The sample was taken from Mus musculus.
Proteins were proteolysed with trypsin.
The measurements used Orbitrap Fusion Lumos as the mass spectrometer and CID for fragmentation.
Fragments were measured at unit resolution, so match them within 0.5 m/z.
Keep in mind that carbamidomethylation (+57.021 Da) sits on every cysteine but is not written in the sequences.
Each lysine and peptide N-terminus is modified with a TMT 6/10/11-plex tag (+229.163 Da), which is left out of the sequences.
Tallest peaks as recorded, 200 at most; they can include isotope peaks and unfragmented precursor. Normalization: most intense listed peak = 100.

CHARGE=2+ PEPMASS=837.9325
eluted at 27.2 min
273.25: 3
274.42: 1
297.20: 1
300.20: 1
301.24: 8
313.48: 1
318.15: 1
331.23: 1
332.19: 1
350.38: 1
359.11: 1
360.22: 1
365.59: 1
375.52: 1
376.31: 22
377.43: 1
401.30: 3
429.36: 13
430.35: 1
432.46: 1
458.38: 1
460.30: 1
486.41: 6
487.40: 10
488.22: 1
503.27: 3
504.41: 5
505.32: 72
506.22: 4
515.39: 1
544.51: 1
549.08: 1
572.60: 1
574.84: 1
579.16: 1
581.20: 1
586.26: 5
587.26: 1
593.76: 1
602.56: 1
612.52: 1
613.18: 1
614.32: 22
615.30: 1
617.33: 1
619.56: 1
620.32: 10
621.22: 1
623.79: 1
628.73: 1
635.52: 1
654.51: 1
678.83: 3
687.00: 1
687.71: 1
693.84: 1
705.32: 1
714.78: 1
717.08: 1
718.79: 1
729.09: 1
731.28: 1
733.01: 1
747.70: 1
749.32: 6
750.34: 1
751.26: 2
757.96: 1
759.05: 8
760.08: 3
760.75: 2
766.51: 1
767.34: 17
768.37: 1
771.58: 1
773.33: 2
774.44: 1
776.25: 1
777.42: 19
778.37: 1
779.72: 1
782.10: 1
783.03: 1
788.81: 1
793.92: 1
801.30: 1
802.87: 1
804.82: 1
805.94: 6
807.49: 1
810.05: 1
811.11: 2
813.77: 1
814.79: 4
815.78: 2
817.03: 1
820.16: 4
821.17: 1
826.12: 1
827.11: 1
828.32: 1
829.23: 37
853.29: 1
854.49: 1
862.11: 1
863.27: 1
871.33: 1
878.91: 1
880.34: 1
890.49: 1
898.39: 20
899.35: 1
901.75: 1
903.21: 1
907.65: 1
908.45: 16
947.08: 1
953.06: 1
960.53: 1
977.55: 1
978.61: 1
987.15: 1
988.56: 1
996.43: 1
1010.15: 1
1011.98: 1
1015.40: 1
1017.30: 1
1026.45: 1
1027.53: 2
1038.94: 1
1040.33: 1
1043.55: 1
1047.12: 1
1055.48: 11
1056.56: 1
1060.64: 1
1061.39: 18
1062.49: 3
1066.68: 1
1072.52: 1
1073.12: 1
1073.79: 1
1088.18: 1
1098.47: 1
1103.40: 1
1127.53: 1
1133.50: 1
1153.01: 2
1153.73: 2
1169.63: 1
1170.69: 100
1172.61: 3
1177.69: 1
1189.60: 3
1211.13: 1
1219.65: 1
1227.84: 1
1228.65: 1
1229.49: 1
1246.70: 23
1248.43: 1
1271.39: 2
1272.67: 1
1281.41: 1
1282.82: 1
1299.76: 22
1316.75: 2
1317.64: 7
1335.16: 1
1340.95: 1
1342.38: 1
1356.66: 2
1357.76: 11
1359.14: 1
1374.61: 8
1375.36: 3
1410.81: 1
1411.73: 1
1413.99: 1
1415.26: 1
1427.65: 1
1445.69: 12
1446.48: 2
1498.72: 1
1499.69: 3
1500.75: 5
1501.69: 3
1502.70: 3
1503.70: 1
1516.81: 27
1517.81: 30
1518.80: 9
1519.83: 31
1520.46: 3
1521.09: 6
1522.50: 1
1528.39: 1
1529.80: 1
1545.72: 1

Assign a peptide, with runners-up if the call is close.
AQGQYMFDEK - secure, 99%

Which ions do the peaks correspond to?
273.25 -> a1, 301.24 -> b1, 376.31 -> y1, 377.43 -> y1 M+1, 401.30 -> a2, 429.36 -> b2, 430.35 -> b2 M+1, 486.41 -> b3, 487.40 -> y2-H2O, 488.22 -> y2-H2O M+1, 505.32 -> y2, 506.22 -> y2 M+1, 614.32 -> b4, 615.30 -> b4 M+1, 620.32 -> y3, 621.22 -> y3 M+1, 678.83 -> y9-H2O^2+, 767.34 -> y4, 768.37 -> y4 M+1, 777.42 -> b5, 778.37 -> b5 M+1, 829.23 -> prec-H2O^2+, 898.39 -> y5, 899.35 -> y5 M+1, 908.45 -> b6, 1027.53 -> a7, 1055.48 -> b7, 1056.56 -> b7 M+1, 1061.39 -> y6, 1062.49 -> y6 M+1, 1170.69 -> b8, 1172.61 -> y7-NH3, 1189.60 -> y7, 1246.70 -> y8, 1299.76 -> b9, 1374.61 -> y9